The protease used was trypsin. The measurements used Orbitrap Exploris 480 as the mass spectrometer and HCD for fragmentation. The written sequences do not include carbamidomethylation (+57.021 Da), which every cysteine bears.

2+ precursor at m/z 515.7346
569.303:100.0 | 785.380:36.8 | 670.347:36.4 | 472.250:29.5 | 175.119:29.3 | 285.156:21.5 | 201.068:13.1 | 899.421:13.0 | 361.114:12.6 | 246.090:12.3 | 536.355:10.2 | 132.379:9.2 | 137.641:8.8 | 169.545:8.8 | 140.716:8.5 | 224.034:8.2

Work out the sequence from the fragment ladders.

The precursor's neutral mass is 1029.455 Da, given m/z 515.7346 and charge 2+.

With water plus a proton (19.018) as the starting point, the y ladder from the C-terminus reads:
y1 175.119: +156.101 = R
y? 472.250: +297.131 = residues not identified by this step
y? 569.303: +97.053 = P
y? 670.347: +101.044 = T
y? 785.380: +115.033 = D
y? 899.421: +114.041 = N
Taking the last y ion from MH+ leaves 131.04 = M

b series, read from the N-terminus, starting from a proton (1.007):
b2 246.090: +245.083 = maybe M + N; order not shown
b3 361.114: +115.024 = D

From these steps alone: MNDTP[gap 297.131]R.

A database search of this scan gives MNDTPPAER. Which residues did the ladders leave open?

PAE weighs 297.132, for the gap of 297.131.
The peptide's calculated mass is 1029.455 Da.

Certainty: 99%
Fragment assignments:
y1 175.119
b2 246.090
y5^2 285.156
b3 361.114
y4 472.250
y5 569.303
y6 670.347
y7 785.380
y8 899.421